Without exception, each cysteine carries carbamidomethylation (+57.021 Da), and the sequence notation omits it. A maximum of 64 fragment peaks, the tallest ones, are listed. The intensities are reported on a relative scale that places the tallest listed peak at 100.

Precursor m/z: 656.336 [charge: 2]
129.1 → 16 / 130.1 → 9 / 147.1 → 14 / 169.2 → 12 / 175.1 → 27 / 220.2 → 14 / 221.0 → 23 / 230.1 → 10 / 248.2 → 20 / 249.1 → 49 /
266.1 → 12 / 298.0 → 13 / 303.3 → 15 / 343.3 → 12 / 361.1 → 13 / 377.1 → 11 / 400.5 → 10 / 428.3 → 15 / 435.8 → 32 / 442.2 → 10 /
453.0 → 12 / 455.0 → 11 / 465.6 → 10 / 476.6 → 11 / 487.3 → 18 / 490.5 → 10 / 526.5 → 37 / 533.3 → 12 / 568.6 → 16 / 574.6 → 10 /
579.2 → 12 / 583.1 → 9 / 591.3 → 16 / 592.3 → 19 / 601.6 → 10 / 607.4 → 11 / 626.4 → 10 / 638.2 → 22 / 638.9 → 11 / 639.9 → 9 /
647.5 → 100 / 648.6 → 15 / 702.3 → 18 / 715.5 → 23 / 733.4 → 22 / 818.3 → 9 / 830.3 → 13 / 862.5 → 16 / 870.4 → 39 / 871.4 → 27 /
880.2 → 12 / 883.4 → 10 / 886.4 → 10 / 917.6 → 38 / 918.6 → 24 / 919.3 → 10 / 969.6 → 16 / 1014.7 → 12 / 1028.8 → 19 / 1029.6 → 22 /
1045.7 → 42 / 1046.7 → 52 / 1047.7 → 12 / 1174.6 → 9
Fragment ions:
mz,ion
175.1,y1+ +R
303.3,y2+ +K
487.3,y4+ +AL
715.5,y6+ +VE
830.3,y7+ +D
917.6,y8+ +S
1046.7,y9+ +Q[Deamidated]
592.3,y10++ +H
266.1,b2+ +QH
248.2,b2-H2O+
249.1,b2-NH3+
377.1,b3-H2O+
579.2,b5-H2O+
647.5,prec-H2O++
918.6,y8+ iso1
1047.7,y9+ iso1
Top hit: QHQ[Deamidated]SDVEALKR - 99%
Source protein: TRIO and F-actin-binding protein (TRIOBP, Q9H2D6); Organism: Homo sapiens; Observed mass: 1310.657 Da; Residues the ladder does not order: V6-E7, A8-L9

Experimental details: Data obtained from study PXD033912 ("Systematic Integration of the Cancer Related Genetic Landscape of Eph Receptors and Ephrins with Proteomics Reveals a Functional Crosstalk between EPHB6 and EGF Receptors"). Species: Homo sapiens. The study builds a network of genetic interactions of Eph receptors and ephrins in cancer and validates it by focusing on EPHB6. Proximity biotinylation (BioID) in HEK293 cells compares EPHB6-BirA*-FLAG bait against a YFP-BirA*-FLAG control to find EPHB6-proximal proteins, such as ErbB family receptors. The sample: strain: HEK293 Flp-In T-REx; material: cells; extract: streptavidin pulldown (BioID). Which instrument? Orbitrap Fusion. Expect fragment mass errors of up to 0.5 m/z.